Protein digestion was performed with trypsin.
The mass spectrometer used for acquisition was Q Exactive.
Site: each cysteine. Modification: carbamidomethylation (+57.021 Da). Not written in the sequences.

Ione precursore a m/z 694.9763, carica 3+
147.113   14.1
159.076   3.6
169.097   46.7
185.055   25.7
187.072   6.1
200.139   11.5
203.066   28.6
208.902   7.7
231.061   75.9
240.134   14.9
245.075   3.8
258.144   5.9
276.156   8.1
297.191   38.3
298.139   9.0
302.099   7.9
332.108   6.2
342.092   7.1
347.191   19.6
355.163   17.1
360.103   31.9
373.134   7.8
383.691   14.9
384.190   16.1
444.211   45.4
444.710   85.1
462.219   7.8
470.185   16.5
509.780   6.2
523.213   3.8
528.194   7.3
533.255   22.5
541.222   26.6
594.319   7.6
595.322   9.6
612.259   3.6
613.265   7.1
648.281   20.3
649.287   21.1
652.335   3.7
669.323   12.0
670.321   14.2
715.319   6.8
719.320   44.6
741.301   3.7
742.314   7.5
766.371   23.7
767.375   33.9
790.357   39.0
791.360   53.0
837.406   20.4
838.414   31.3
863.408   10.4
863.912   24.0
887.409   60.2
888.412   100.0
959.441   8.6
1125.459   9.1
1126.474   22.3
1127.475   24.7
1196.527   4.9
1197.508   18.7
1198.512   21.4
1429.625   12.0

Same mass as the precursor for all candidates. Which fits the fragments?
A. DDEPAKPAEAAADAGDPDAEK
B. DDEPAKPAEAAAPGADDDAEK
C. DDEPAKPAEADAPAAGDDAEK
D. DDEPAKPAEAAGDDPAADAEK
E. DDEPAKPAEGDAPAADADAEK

The answer is E. How many b and y ions match? 7 for A, 7 for B, 7 for C, 8 for D and 14 for E.

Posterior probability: 99%
Identified fragments:
- 231.06: b2
- 887.41: y9
- 444.21: y9++
- 719.32: y7
- 790.36: y8
- 297.19: int(PAK)
- 360.10: b3
- 203.07: a2
- 541.22: int(PAEGDA)
- 533.26: y5
- 648.28: y6
- 347.19: y3
- 355.16: int(PAEG)
- 470.19: int(PAEGD)
- 240.13: int(APA)
- 147.11: y1
- 1125.46: b11
- 298.14: int(EPA)
- 276.16: y2
- 302.10: int(EGD)
- 462.22: y4
- 373.13: int(AEGD)
- 594.32: int(PAKPAE)
- 528.19: b5
- 342.09: b3-H2O
- 332.11: a3
- 258.14: y2-H2O